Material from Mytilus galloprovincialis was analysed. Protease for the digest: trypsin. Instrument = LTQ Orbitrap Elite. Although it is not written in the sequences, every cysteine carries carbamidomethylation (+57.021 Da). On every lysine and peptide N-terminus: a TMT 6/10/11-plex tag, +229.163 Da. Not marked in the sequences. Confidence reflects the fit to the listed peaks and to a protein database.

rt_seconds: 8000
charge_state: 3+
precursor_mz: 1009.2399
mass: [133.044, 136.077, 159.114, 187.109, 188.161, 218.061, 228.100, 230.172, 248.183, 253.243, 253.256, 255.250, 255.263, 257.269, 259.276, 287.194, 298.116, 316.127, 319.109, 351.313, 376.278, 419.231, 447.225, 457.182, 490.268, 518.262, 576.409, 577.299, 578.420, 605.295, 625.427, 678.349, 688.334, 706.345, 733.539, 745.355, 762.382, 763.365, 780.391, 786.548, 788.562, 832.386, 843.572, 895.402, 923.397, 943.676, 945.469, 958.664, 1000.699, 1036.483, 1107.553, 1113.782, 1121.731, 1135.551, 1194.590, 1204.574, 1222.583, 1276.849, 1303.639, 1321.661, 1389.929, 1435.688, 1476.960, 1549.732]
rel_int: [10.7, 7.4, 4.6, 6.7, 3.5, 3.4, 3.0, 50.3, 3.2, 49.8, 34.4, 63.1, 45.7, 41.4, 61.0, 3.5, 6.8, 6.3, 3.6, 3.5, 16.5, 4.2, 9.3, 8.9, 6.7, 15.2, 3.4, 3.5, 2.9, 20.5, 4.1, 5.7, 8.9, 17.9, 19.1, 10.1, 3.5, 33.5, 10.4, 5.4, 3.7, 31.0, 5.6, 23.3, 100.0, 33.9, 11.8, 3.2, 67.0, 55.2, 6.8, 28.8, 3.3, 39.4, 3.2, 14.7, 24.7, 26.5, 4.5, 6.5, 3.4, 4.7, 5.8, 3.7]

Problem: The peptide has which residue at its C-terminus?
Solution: K, lysine.

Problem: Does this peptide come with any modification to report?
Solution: None to report.

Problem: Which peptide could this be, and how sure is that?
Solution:
* GCASTGCIVSVNNSLYLGPIKK: secure

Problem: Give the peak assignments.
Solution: y(1) +K 376.278; y(2) +K 733.539; y(4) +PI 943.676; y(5) +G 1000.699; y(6) +L 1113.782; y(7) +Y 1276.849; y(8) +L 1389.929; y(9) +S 1476.960; b(1) +G 287.194; b(2) +C 447.225; b(3) +A 518.262; b(4) +S 605.295; b(5) +T 706.345; b(6) +G 763.365; b(7) +C 923.397; b(8) +I 1036.483; b(9) +V 1135.551; b(10) +S 1222.583; b(11) +V 1321.661; b(12) +N 1435.688; b(13) +N 1549.732; b(5)-H2O 688.334; b(6)-H2O 745.355; b(10)-H2O 1204.574; b(11)-H2O 1303.639; a(2) 419.231; a(3) 490.268; a(4) 577.299; a(5) 678.349; a(7) 895.402; a(9) 1107.553; a(10) 1194.590; int. VS-CO 159.114; int. VS 187.109; int. GC 218.061; int. NNS-H2O 298.116; int. NNS 316.127; int. CAS 319.109; int. GPIK 625.427; imm. C(cam) 133.044; imm. Y 136.077; whole tag 230.172

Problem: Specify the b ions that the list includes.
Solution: b1, b2, b3, b4, b5, b6, b7, b8, b9, b10, b11, b12 and b13.